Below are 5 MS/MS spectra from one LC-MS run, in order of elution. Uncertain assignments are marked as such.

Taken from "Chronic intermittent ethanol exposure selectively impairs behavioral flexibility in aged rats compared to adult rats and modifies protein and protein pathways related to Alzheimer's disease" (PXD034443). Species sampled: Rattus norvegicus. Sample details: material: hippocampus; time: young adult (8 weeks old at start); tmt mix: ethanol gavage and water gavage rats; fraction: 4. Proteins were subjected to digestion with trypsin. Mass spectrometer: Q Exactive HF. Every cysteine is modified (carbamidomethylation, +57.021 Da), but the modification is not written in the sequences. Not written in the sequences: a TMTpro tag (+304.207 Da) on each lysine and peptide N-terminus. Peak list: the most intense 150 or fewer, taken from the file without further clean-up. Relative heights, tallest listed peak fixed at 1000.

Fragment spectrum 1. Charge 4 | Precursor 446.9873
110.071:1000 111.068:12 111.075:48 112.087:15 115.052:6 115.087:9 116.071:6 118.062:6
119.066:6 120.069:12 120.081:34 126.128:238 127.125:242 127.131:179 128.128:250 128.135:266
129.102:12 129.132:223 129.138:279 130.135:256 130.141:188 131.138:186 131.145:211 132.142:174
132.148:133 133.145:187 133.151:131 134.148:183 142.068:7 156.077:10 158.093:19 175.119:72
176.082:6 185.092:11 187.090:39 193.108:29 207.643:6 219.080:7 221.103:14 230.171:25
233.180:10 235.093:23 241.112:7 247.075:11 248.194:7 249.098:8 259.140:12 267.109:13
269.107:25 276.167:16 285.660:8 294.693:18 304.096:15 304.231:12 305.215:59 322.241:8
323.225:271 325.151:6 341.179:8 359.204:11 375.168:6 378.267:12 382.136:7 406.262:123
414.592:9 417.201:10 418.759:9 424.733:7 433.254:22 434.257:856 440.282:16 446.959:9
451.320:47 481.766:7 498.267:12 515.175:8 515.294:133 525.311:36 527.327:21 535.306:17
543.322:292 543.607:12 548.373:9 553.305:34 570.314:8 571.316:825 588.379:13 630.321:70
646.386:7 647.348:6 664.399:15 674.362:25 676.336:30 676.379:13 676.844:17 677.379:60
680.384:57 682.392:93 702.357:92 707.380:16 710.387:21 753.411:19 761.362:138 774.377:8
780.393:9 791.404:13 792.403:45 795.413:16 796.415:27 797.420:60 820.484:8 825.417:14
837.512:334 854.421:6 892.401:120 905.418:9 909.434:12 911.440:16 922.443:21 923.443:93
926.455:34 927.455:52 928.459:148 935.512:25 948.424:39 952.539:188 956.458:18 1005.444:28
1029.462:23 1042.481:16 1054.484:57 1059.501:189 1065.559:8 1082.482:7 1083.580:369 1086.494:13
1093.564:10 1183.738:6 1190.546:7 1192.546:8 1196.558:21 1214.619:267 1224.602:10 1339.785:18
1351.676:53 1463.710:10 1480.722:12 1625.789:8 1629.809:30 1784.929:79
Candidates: none found

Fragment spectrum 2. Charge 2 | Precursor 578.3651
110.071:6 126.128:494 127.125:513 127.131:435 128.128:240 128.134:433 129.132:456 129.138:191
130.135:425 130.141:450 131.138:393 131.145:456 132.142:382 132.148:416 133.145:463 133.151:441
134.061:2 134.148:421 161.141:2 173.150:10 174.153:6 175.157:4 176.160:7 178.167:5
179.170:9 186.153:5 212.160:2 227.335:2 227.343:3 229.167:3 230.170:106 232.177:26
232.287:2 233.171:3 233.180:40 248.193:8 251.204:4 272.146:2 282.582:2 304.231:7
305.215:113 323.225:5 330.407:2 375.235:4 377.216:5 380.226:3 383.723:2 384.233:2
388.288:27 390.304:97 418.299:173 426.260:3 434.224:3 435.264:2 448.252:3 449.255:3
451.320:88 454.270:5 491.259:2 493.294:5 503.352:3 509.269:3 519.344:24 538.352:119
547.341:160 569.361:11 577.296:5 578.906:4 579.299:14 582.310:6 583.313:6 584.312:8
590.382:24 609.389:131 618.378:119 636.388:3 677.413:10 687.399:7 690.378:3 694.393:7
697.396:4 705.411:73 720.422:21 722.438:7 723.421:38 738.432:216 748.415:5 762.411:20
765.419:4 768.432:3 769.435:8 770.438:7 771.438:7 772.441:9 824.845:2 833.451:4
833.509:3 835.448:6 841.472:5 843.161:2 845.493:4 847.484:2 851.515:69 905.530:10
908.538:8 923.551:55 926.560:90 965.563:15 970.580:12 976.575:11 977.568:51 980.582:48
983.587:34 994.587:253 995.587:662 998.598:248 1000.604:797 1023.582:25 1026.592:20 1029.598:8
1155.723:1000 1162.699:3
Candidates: not identified

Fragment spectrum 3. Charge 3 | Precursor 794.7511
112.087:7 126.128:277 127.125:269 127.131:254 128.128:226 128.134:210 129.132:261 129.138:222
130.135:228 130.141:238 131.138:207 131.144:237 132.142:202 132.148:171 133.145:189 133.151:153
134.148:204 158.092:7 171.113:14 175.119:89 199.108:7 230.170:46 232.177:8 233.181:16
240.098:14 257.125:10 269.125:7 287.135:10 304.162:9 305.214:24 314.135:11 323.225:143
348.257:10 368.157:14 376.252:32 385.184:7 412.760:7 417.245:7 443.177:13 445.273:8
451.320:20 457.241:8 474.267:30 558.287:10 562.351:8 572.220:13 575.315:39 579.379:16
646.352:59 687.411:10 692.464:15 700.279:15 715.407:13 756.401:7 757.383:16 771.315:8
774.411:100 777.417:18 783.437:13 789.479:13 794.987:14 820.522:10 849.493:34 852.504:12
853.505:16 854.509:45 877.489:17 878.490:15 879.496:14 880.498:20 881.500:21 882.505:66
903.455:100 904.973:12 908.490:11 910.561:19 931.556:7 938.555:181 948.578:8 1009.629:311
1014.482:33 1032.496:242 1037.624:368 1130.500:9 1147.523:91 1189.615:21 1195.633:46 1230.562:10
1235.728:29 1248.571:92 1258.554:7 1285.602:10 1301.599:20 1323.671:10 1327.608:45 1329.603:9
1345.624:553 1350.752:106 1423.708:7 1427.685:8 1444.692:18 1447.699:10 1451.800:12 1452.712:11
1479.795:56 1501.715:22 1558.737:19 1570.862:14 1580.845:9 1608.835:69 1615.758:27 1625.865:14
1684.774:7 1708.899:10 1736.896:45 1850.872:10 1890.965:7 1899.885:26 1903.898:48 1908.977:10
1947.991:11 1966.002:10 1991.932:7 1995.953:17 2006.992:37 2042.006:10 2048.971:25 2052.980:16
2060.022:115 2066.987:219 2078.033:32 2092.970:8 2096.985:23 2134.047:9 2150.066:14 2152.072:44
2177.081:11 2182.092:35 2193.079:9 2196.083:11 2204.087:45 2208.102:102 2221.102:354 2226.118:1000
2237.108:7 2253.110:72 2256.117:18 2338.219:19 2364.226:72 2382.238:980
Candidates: no reliable match

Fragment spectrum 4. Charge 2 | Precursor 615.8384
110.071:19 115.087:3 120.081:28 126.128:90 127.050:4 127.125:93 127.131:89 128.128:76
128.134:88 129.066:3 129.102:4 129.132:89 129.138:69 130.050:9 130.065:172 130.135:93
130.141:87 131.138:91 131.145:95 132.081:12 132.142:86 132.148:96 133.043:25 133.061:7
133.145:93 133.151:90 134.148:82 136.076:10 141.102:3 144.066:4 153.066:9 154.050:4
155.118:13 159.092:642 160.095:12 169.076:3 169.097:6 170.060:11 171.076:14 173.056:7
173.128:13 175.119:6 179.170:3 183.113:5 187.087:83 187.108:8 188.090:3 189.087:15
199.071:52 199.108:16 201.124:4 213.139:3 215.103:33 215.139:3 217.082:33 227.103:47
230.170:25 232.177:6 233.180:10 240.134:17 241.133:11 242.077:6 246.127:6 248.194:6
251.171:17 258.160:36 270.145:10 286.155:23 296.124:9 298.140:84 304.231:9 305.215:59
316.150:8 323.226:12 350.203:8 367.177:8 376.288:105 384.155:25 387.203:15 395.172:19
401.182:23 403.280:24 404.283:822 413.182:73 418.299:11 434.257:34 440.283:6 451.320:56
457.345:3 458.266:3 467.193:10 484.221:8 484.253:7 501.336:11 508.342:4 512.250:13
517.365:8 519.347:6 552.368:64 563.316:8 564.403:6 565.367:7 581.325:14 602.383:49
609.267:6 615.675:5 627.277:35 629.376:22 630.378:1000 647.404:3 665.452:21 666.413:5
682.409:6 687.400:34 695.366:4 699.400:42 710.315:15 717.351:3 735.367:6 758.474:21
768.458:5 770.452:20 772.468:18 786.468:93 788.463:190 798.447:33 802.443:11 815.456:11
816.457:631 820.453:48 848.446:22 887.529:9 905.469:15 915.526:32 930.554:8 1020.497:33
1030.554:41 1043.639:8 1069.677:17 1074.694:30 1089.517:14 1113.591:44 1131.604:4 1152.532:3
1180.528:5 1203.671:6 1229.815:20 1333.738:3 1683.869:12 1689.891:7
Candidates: no confident match

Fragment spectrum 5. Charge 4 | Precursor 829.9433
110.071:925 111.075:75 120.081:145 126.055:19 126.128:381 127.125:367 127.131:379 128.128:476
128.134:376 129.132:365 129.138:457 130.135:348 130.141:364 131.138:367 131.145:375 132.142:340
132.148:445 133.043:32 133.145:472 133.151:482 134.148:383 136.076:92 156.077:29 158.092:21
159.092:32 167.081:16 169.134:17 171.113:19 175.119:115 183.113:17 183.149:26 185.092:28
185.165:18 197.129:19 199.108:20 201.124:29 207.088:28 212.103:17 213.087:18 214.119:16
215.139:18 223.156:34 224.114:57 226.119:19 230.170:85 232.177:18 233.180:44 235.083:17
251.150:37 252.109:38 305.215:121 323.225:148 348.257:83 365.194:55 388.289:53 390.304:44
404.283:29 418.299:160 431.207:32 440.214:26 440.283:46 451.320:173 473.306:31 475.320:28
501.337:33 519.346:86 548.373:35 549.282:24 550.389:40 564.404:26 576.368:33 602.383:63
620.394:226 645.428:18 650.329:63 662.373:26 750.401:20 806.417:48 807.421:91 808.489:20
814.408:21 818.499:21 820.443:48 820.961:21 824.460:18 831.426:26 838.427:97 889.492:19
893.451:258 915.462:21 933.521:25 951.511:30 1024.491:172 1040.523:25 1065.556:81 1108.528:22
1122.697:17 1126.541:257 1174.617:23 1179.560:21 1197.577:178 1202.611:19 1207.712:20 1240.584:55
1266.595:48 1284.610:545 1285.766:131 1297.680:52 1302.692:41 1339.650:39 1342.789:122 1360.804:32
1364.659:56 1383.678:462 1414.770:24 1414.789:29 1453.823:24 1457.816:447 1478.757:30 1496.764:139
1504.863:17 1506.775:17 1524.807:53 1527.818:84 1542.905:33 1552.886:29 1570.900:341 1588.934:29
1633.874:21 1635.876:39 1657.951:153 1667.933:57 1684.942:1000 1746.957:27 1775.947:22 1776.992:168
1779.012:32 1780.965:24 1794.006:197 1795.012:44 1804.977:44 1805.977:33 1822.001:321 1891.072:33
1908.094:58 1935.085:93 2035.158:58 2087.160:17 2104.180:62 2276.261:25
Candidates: unassigned